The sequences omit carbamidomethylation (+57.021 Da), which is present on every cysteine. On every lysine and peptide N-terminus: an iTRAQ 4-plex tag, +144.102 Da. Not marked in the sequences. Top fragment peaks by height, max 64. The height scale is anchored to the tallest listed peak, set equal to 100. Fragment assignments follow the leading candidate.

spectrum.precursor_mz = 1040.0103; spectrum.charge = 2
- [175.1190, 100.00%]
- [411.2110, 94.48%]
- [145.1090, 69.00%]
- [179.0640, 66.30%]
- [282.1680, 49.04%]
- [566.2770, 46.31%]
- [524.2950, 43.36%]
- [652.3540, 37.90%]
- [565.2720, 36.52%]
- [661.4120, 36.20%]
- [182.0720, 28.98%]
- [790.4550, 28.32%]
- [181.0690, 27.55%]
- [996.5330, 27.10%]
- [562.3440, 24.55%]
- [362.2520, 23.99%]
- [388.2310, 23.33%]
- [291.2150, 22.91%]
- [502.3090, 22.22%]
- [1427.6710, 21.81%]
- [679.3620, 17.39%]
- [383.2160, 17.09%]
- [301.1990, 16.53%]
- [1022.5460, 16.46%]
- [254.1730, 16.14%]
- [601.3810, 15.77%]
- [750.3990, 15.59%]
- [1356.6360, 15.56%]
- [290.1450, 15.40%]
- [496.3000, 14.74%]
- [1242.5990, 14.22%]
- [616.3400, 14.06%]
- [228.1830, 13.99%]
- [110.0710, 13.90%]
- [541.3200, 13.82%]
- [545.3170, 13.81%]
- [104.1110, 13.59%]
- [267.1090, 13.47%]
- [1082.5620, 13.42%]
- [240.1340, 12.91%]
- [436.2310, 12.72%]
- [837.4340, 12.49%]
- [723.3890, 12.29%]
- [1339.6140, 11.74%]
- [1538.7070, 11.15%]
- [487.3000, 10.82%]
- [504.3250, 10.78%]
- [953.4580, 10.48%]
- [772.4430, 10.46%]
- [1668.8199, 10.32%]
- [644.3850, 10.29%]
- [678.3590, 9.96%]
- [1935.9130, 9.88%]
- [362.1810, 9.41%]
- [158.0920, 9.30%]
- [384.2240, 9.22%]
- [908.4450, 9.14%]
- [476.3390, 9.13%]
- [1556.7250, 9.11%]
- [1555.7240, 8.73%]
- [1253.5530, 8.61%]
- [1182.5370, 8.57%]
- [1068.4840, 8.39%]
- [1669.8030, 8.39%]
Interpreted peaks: y1 at 175.1190, y2 at 290.1450, y3 at 562.3440, y4 at 661.4120, y5 at 790.4550, y7 at 1082.5620, y8 at 1242.5990, y9 at 1356.6360, y10 at 1427.6710, y11 at 1555.7240, y12 at 1668.8199, b1 at 282.1680, b2 at 411.2110, b3 at 524.2950, b4 at 652.3540, b5 at 723.3890, b6 at 837.4340, y1-NH3 at 158.0920, y3-NH3 at 545.3170, y4-NH3 at 644.3850, y5-H2O at 772.4430, y9-NH3 at 1339.6140, y11-NH3 at 1538.7070, a1 at 254.1730, a2 at 383.2160, a3 at 496.3000, internal KD at 388.2310, internal VKD at 487.3000, internal EVKD at 616.3400, immonium H at 110.0710, cleaved tag at 145.1090, y11 M+1 at 1556.7250
Top candidate: HELQANCYEEVKDR (0.99)
Mods: only the fixed ones
Formula: C82[13C]6H139N25[15N]2O29S
Calculated monoisotopic mass: 2078.0095 Da
Matched intensity: 58%
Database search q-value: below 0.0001
Organism: Mus musculus
Neutral mass: 2078.006 Da
Order not fixed by the main ion series: Y8-E9

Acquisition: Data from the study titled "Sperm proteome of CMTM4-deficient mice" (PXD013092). Derived from Mus musculus. Conditions of this sample: material: sperm; itraq mix: Cmtm4 knockout and wild type. Digestion protease: trypsin. Acquired on Q Exactive.